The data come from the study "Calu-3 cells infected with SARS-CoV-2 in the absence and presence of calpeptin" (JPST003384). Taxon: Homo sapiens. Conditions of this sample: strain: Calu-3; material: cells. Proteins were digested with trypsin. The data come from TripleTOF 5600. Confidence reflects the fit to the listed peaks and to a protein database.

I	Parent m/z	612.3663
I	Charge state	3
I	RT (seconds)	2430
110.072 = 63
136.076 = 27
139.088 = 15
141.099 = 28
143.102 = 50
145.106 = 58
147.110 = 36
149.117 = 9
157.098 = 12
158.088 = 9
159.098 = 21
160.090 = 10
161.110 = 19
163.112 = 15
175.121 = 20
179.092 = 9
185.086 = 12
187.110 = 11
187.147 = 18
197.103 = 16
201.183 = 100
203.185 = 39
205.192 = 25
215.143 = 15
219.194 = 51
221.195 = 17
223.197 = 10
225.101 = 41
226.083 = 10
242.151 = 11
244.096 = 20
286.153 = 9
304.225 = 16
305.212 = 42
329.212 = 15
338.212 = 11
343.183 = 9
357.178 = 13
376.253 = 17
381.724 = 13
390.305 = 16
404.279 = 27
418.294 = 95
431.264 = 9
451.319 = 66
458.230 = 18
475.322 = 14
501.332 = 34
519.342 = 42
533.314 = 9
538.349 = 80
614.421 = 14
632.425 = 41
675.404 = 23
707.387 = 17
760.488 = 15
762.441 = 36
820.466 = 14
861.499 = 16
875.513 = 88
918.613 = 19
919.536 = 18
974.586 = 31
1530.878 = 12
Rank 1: (+304.21)-ITLQDVVSHSK(+304.21) (0.99)
Modified residues: an iTRAQ 8-plex tag on the N-terminus and an iTRAQ 8-plex tag on K11
Molecular formula: C67[13C]14H139N21[15N]2O24
Calculated monoisotopic mass: 1834.0774 Da
Precursor error: -0.2 ppm
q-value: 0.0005
Protein match: Ras GTPase-activating-like protein IQGAP1 (IQGAP1, P46940)
Protein's organism: Homo sapiens
Observed mass: 1834.077 Da
Matched peaks:
immonium H: 110.072
internal LQ: 242.151
whole tag: 305.212
y3(2+): 338.212
internal LQD: 357.178
y4(2+): 381.724
a1: 390.305
b1: 418.294
y5(2+): 431.264
y1: 451.319
b2-H2O: 501.332
b2: 519.342
y2: 538.349
b3-H2O: 614.421
b3: 632.425
y3: 675.404
b4: 760.488
y4: 762.441
y5: 861.499
b5: 875.513
b6: 974.586